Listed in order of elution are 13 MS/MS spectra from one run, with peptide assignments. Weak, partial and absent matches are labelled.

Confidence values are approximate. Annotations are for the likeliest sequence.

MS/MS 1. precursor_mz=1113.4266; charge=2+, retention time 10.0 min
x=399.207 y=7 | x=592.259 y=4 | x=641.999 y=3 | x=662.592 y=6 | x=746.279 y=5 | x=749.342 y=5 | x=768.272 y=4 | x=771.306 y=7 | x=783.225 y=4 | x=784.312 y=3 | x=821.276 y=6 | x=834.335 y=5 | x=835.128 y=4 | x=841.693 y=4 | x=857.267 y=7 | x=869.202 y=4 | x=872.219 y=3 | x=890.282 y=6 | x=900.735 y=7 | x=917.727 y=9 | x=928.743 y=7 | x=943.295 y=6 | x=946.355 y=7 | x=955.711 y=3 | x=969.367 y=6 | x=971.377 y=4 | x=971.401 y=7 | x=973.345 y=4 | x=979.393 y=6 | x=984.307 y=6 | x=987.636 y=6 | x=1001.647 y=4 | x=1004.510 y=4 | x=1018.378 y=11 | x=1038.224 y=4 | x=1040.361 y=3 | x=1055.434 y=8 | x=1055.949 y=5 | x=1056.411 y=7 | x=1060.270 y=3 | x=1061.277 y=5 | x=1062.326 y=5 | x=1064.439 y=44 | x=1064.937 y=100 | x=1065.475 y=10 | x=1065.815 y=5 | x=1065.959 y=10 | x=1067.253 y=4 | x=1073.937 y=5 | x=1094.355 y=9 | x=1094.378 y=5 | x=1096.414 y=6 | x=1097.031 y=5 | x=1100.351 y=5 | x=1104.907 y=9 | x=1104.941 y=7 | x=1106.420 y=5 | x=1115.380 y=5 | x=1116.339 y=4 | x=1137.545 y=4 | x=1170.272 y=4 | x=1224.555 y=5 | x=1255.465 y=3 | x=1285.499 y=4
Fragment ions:
m/z 399.207: y3+
m/z 1255.465: y10+
m/z 971.401: b8+
m/z 1064.439: parent-H3PO4++
m/z 1104.907: parent-NH3++
m/z 1064.937: parent-H3PO4++ M+1
Match: SERENPEES(ph)DTETQDHSR (0.40); or SERENPEESDT(ph)ETQDHSR (0.15); or none of these (0.45)
The site of the modification is ambiguous.

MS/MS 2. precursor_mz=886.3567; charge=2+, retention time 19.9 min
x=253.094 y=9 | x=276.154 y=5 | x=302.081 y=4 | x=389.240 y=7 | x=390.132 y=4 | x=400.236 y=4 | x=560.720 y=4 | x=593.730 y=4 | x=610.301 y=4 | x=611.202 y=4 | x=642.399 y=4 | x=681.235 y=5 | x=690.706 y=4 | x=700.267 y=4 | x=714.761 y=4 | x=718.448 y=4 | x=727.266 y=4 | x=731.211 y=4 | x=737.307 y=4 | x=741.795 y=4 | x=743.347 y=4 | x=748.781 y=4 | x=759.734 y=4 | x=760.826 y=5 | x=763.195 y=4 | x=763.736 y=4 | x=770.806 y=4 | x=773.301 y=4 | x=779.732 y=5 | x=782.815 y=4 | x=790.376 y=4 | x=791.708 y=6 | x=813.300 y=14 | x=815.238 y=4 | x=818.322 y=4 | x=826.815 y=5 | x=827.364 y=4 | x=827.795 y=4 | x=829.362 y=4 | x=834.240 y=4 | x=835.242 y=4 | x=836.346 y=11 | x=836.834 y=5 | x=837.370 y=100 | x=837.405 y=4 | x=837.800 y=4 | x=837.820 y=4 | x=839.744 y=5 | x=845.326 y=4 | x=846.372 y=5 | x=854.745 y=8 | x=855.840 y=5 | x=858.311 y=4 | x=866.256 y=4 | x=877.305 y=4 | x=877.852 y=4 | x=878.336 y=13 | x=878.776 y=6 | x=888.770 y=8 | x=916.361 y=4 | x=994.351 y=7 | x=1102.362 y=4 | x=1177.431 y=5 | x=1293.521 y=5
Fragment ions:
m/z 276.154: y2+
m/z 389.240: y3+
m/z 253.094: b2+
m/z 994.351: b8+
m/z 748.781: b12++
m/z 813.300: b13++
m/z 837.370: parent-H3PO4++
m/z 877.852: parent-NH3++
m/z 390.132: EEM internal
Match: HDKS(ph)STEEEMEIEK (0.40); or HDKSS(ph)TEEEMEIEK (0.35); or HDKSST(ph)EEEMEIEK (0.15)
The site of the modification is ambiguous.

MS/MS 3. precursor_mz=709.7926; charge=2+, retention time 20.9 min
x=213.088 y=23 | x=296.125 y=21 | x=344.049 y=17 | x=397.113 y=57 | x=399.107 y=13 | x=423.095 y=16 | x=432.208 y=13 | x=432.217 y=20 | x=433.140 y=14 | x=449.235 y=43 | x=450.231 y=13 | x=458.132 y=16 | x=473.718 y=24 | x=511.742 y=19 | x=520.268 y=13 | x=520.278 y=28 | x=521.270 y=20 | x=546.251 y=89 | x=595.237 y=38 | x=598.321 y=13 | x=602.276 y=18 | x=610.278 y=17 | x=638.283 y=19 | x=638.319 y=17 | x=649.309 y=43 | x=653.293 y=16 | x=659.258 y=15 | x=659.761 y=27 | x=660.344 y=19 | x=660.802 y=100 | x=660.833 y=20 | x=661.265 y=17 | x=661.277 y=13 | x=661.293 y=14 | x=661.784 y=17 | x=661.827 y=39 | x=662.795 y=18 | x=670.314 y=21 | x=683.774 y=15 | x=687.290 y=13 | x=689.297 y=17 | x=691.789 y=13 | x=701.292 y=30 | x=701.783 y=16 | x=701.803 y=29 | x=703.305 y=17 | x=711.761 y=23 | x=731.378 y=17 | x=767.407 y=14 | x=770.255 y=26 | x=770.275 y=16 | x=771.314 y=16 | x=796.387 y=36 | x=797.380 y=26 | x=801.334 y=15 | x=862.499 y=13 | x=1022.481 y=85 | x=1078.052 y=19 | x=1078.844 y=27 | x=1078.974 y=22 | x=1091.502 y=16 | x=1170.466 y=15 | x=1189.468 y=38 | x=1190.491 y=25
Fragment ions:
m/z 449.235: y4+
m/z 520.268: y5+
m/z 649.309: y6+
m/z 796.387: y7+
m/z 1022.481: y9+
m/z 511.742: y9++
m/z 1189.468: y10+
m/z 595.237: y10++
m/z 397.113: b3+
m/z 770.275: b6+
m/z 432.208: y4-NH3+
m/z 1091.502: y10-H3PO4+
m/z 546.251: y10-H3PO4++
m/z 610.278: y11-H3PO4++
m/z 213.088: b2-NH3+
m/z 801.334: b7-H3PO4+
m/z 660.802: parent-H3PO4++
m/z 701.292: parent-NH3++
Match: TQS(ph)PEFEAQSSK (0.99)
Mods: phosphorylation on S3 | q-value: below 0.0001

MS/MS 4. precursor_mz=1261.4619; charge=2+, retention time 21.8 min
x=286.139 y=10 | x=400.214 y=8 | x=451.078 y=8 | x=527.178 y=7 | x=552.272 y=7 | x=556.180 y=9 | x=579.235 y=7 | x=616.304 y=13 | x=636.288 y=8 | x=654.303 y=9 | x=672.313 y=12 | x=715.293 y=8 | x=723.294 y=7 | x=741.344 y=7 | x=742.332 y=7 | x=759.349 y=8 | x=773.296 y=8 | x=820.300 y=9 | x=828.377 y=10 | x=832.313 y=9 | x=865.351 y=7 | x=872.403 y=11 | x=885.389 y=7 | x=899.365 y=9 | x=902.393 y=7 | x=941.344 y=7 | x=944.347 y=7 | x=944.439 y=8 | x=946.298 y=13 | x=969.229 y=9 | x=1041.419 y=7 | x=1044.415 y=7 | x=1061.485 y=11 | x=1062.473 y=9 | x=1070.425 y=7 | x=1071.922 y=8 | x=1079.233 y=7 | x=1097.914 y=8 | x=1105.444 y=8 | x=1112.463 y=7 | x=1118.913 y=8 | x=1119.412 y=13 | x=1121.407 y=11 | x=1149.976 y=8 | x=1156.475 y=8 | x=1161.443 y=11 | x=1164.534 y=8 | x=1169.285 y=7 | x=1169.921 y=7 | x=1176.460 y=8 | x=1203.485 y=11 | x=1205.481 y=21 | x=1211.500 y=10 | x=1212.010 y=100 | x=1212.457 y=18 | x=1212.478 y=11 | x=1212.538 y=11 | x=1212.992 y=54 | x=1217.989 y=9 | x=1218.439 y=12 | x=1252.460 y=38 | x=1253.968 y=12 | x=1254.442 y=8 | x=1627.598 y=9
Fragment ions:
m/z 946.298: y7+
m/z 1118.913: y20++
m/z 286.139: b3+
m/z 672.313: b7+
m/z 759.349: b8+
m/z 654.303: b7-H2O+
m/z 741.344: b8-H2O+
m/z 828.377: b9-H2O+
m/z 1156.475: b12-H2O+
m/z 1212.478: parent-H3PO4++
m/z 1252.460: parent-H2O++
m/z 1119.412: y20++ M+1
Match: SPTPSTTSSPC(cam)ASEADS(ph)GEEEC(cam)R (0.60); or none of these (0.40)

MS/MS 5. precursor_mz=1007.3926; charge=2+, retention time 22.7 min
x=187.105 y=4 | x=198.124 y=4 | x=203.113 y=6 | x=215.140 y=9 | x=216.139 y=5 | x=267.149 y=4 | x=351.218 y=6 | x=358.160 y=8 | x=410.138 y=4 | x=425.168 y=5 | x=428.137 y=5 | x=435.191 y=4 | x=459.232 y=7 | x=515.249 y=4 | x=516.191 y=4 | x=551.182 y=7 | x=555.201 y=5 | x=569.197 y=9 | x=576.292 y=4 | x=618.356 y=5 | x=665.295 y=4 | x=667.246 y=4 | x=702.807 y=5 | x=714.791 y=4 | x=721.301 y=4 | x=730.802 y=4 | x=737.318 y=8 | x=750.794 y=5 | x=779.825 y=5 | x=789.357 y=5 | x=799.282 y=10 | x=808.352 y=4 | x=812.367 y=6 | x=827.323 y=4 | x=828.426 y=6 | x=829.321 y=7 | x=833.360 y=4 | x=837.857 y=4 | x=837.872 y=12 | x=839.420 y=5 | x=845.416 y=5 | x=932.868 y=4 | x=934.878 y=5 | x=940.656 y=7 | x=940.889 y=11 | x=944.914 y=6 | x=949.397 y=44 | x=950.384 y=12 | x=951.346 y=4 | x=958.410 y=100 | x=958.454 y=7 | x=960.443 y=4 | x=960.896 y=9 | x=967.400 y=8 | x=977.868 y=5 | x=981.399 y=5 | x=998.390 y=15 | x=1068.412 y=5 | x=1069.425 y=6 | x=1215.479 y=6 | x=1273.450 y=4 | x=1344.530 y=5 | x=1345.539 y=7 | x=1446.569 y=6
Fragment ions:
m/z 737.318: y6+
m/z 981.399: y8+
m/z 1068.412: y9+
m/z 1215.479: y10+
m/z 1344.530: y11+
m/z 569.197: b5+
m/z 799.282: b7+
m/z 714.791: y12-NH3++
m/z 198.124: b2-H3PO4+
m/z 551.182: b5-H2O+
m/z 958.410: parent-H3PO4++
m/z 998.390: parent-H2O++
m/z 1345.539: y11+ M+1
Match: KS(ph)SADTEFSDEC(cam)TTAER (0.50); or KSS(ph)ADTEFSDEC(cam)TTAER (0.35)
The site of the modification is ambiguous.

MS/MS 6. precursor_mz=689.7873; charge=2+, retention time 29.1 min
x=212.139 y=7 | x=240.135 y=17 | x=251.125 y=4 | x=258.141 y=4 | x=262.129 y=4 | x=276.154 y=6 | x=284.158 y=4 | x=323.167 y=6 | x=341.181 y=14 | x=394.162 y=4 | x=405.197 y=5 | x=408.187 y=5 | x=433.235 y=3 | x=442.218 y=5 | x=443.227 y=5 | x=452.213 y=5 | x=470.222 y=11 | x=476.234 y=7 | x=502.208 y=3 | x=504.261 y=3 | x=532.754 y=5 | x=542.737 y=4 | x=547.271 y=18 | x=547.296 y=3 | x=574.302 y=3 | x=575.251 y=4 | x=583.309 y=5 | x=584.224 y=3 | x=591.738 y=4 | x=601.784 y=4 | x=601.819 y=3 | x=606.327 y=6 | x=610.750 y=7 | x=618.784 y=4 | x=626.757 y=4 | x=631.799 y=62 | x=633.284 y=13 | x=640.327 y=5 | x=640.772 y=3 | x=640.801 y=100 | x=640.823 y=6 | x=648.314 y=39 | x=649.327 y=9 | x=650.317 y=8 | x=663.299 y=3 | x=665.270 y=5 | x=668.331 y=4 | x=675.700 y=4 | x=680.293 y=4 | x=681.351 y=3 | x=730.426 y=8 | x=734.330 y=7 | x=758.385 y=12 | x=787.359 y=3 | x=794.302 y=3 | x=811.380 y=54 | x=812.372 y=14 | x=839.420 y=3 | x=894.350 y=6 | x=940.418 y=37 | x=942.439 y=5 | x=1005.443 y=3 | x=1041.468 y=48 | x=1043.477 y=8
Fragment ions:
m/z 276.154: y2+
m/z 405.197: y3+
m/z 476.234: y4+
m/z 547.271: y5+
m/z 648.314: y6+
m/z 811.380: y7+
m/z 940.418: y8+
m/z 1041.468: y9+
m/z 258.141: y2-H2O+
m/z 240.135: b3-H3PO4+
m/z 341.181: b4-H3PO4+
m/z 470.222: b5-H3PO4+
m/z 633.284: b6-H3PO4+
m/z 734.330: b7-H3PO4+
m/z 1005.443: b10-H3PO4+
m/z 640.801: parent-H3PO4++
m/z 394.162: TEY internal
Match: GS(ph)ITEYTAAEEK (0.99)
Mods: phosphorylation on S2 | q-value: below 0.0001

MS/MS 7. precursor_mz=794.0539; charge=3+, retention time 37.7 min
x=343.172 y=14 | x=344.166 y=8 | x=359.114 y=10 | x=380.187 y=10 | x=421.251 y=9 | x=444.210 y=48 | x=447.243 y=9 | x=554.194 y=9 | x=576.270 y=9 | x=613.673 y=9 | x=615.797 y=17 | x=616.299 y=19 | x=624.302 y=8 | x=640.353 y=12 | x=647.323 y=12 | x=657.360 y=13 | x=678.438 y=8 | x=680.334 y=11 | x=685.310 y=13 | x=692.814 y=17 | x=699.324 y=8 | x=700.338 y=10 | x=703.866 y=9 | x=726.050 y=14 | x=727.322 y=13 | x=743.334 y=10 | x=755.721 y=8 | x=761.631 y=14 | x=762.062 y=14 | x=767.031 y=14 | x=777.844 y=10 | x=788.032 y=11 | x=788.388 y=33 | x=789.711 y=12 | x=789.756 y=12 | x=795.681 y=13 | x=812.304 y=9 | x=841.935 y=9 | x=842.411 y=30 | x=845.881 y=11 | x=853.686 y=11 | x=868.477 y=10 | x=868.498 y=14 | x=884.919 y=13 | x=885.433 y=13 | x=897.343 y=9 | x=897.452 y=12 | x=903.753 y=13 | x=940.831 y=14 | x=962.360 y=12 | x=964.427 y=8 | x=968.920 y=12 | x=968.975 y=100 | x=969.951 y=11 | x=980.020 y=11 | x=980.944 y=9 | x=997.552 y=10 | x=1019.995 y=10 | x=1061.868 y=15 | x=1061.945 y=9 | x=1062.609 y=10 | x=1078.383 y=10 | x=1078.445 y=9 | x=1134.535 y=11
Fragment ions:
m/z 884.919: y16++
m/z 968.975: y18++
m/z 444.210: b4+
m/z 699.324: b7+
m/z 692.814: b13++
m/z 788.388: parent-NH3+++
Match: LDNTPASPPRS(ph)PAEPNDIPIAK (0.50); or LDNTPAS(ph)PPRSPAEPNDIPIAK (0.10); or none of these (0.40)
The site of the modification is ambiguous.

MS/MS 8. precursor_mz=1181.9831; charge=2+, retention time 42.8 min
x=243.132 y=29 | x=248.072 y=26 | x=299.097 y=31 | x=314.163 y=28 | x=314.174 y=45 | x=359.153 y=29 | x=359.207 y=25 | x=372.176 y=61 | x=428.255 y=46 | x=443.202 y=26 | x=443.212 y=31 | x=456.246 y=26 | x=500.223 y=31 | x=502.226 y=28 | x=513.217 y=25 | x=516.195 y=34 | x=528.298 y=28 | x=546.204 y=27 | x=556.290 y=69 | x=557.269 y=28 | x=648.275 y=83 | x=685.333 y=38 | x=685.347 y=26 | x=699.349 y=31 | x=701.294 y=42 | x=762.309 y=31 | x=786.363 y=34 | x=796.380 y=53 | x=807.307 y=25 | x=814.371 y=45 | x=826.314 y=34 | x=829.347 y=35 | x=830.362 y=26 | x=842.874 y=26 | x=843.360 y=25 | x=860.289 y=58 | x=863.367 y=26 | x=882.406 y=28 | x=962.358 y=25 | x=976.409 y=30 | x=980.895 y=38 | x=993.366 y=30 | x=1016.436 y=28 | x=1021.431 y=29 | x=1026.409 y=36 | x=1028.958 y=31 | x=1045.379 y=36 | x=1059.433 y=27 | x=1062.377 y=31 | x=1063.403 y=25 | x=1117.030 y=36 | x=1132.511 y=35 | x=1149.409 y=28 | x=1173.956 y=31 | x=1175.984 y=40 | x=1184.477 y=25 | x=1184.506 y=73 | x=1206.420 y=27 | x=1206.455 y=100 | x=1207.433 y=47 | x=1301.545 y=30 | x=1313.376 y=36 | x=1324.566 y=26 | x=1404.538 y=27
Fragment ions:
m/z 860.289: y6+
m/z 1062.377: y8+
m/z 1149.409: y9+
m/z 1206.455: y10+
m/z 314.174: b3+
m/z 556.290: b5+
m/z 685.347: b6+
m/z 814.371: b7+
m/z 1301.545: b12+
m/z 648.275: y5-H3PO4+
m/z 762.309: y6-H3PO4+
m/z 863.367: y7-H3PO4+
m/z 1045.379: y8-NH3+
m/z 976.409: y17-H3PO4++
m/z 796.380: b7-H2O+
m/z 528.298: a5+
Match: IAELEEEQSQGSTTNS(ph)DWMK (0.98)
Mods: phosphorylation on S16 | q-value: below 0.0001

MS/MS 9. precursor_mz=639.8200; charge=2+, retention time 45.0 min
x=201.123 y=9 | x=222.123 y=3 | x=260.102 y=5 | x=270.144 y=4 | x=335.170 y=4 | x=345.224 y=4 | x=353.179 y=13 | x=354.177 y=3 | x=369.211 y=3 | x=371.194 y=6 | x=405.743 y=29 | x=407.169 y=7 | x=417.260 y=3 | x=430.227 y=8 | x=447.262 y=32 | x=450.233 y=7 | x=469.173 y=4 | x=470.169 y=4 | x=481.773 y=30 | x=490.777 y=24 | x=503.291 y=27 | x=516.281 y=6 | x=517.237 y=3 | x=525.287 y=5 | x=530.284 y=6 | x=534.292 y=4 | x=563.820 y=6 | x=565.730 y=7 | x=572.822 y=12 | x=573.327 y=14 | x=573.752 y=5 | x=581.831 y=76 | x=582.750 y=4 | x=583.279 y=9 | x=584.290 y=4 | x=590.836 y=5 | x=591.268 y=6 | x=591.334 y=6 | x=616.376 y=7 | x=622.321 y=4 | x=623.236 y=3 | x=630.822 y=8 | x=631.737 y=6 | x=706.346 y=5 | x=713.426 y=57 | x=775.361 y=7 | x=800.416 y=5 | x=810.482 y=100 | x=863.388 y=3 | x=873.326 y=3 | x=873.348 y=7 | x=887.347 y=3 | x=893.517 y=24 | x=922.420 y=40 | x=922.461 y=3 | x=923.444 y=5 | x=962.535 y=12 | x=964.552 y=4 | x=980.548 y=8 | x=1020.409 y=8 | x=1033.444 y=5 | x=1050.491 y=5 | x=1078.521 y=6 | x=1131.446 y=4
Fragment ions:
m/z 345.224: y3+
m/z 503.291: y5+
m/z 616.376: y6+
m/z 713.426: y7+
m/z 810.482: y8+
m/z 405.743: y8++
m/z 1078.521: y10+
m/z 583.279: y11++
m/z 201.123: b2+
m/z 469.173: b4+
m/z 863.388: b8+
m/z 893.517: y9-H3PO4+
m/z 447.262: y9-H3PO4++
m/z 980.548: y10-H3PO4+
m/z 490.777: y10-H3PO4++
m/z 534.292: y11-H3PO4++
m/z 270.144: b3-H2O+
m/z 371.194: b4-H3PO4+
m/z 590.836: parent-H3PO4++
m/z 630.822: parent-H2O++
m/z 369.211: PLSA internal
m/z 591.334: parent-H3PO4++ M+1
Match: LSST(ph)PPLSALGR (0.98)
Mods: phosphorylation on T4 | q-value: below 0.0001

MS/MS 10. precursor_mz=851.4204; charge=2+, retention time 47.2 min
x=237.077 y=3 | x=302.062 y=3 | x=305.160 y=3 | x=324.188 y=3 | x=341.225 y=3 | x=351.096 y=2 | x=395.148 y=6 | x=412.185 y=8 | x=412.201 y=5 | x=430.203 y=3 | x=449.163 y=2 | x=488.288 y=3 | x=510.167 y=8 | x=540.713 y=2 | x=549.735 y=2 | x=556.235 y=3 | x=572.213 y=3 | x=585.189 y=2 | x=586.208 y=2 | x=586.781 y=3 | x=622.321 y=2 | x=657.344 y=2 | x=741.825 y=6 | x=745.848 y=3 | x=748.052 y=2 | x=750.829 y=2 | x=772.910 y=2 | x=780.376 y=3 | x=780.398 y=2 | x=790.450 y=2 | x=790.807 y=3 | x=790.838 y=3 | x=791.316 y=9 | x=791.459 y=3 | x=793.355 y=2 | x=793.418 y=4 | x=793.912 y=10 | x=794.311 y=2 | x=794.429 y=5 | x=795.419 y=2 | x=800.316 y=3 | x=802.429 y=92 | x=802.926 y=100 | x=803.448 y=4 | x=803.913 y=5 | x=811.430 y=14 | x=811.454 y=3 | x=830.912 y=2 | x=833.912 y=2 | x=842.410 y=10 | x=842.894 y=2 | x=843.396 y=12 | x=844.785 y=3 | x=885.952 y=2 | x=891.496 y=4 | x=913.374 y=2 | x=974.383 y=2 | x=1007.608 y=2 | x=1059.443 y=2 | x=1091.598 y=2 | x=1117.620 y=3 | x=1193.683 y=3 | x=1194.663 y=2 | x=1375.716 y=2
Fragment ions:
m/z 790.450: y7+
m/z 891.496: y8+
m/z 395.148: b3+
m/z 510.167: b4+
m/z 305.160: y2-NH3+
m/z 412.201: b4-H3PO4+
m/z 794.311: b7-NH3+
m/z 540.713: b10-NH3++
m/z 802.429: parent-H3PO4++
m/z 842.410: parent-H2O++
m/z 842.894: parent-NH3++
m/z 802.926: parent-H3PO4++ M+1
Match: RAS(ph)DTSLTQGIVAFR (0.50); or RASDTS(ph)LTQGIVAFR (0.25); or RASDT(ph)SLTQGIVAFR (0.15)
The site of the modification is ambiguous.

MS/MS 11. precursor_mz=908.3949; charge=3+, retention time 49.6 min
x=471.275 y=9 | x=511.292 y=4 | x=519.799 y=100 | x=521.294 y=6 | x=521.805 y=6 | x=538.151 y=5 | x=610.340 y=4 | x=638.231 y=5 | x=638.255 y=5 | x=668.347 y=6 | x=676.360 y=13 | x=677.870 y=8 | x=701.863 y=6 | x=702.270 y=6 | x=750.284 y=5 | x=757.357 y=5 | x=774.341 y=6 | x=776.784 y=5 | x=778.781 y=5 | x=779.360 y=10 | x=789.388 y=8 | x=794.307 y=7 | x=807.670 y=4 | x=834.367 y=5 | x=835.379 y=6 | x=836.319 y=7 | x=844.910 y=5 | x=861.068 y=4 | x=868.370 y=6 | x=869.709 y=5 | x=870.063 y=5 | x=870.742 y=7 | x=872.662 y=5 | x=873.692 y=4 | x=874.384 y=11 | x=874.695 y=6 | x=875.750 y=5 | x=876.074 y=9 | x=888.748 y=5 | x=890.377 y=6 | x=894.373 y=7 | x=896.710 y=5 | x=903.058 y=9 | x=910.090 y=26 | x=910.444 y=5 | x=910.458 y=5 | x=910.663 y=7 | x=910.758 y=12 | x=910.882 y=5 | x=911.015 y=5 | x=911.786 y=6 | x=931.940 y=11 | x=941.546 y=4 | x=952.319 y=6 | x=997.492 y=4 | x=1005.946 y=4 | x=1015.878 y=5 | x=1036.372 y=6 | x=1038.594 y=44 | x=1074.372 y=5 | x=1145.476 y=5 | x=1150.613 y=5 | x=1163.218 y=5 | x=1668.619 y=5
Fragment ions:
m/z 941.546: y8+
m/z 471.275: y8++
m/z 1038.594: y9+
m/z 519.799: y9++
m/z 676.360: y12++
m/z 844.910: y15++
m/z 931.940: y17++
m/z 511.292: y9-NH3++
m/z 1150.613: y10-NH3+
m/z 779.360: y14-H2O++
m/z 875.750: parent-H3PO4+++
Match: VDENENC(cam)SSLGS(ph)PSEPPQTLDLVR (0.50); or VDENENC(cam)SS(ph)LGSPSEPPQTLDLVR (0.05); or none of these (0.45)
The site of the modification is ambiguous.

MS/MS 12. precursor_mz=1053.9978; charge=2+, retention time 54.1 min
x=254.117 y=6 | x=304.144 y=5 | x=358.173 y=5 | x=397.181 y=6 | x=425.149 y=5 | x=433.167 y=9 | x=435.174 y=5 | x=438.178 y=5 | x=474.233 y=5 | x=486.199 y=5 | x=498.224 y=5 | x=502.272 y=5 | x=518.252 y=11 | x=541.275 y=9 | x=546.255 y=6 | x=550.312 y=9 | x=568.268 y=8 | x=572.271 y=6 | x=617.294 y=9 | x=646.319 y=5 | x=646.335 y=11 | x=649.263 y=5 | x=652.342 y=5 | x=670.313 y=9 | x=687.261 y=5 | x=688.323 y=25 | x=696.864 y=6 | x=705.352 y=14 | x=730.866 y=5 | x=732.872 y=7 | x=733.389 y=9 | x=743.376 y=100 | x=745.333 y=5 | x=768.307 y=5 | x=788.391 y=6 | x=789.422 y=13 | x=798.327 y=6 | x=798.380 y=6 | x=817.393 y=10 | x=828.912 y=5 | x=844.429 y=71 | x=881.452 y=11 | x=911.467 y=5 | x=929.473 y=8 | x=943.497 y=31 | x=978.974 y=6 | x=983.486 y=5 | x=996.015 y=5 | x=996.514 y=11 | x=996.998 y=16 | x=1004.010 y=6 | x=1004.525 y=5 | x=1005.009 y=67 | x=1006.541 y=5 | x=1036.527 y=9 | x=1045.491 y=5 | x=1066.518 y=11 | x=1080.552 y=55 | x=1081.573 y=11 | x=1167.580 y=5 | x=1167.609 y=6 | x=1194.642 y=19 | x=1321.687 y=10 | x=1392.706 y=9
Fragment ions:
m/z 502.272: y4+
m/z 646.319: y6+
m/z 743.376: y7+
m/z 844.429: y8+
m/z 943.497: y9+
m/z 1080.552: y10+
m/z 1321.687: y12+
m/z 696.864: y13++
m/z 572.271: y5-NH3+
m/z 652.342: y12-H2O++
m/z 881.452: y17-NH3++
m/z 433.167: b4-H3PO4+
m/z 546.255: b5-H3PO4+
m/z 617.294: b6-H3PO4+
m/z 688.323: b7-H3PO4+
m/z 768.307: b7-H2O+
m/z 929.473: b9-H3PO4+
m/z 1066.518: b10-H3PO4+
m/z 1005.009: parent-H3PO4++
m/z 1045.491: parent-NH3++
Match: T(ph)FSDLAAQLHVTPGSAQQR (0.85); or TFS(ph)DLAAQLHVTPGSAQQR (0.15)
The site of the modification is ambiguous.
Mods: phosphorylation on T1 | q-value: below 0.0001

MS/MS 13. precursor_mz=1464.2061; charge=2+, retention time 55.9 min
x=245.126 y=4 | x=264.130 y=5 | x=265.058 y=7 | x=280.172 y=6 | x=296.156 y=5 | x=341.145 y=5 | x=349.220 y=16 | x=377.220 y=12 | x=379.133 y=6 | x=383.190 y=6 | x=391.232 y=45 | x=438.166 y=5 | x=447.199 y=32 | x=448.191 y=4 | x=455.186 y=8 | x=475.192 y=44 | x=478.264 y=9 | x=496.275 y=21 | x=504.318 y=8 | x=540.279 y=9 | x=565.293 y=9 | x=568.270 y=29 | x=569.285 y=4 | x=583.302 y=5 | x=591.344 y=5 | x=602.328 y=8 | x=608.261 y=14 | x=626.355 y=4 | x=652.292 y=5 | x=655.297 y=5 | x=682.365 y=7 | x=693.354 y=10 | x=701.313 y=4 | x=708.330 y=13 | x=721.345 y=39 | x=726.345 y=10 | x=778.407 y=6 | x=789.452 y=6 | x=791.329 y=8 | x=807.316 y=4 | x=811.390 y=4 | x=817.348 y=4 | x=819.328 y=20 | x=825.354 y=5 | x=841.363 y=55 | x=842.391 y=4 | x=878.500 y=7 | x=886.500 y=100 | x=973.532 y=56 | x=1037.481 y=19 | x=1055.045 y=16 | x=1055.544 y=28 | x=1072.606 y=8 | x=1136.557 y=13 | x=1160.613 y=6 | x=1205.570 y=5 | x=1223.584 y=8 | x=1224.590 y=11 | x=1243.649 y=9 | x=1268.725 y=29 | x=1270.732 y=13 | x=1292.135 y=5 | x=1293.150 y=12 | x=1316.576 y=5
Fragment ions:
m/z 391.232: y3+
m/z 504.318: y4+
m/z 591.344: y5+
m/z 789.452: y7+
m/z 886.500: y8+
m/z 973.532: y9+
m/z 1072.606: y10+
m/z 1268.725: y12+
m/z 1055.045: y21++
m/z 1292.135: y25++
m/z 819.328: b8+
m/z 608.261: b7-H3PO4+
m/z 721.345: b8-H3PO4+
m/z 791.329: a8+
m/z 341.145: PGAD internal
m/z 383.190: ADPV internal
m/z 455.186: PGADN internal
m/z 475.192: PS(ph)PI internal
m/z 496.275: PPTSI internal
m/z 568.270: PGADNL internal
m/z 1055.544: y21++ M+1
Match: DSAAPS(ph)PIPGADNLSADPVVSPPTSIPFK (0.80); or DS(ph)AAPSPIPGADNLSADPVVSPPTSIPFK (0.05)
The site of the modification is ambiguous.

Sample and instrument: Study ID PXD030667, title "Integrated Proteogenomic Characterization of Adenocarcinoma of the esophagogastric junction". The sample is from Homo sapiens. Digestion protease: trypsin. Instrument of acquisition: autoflex.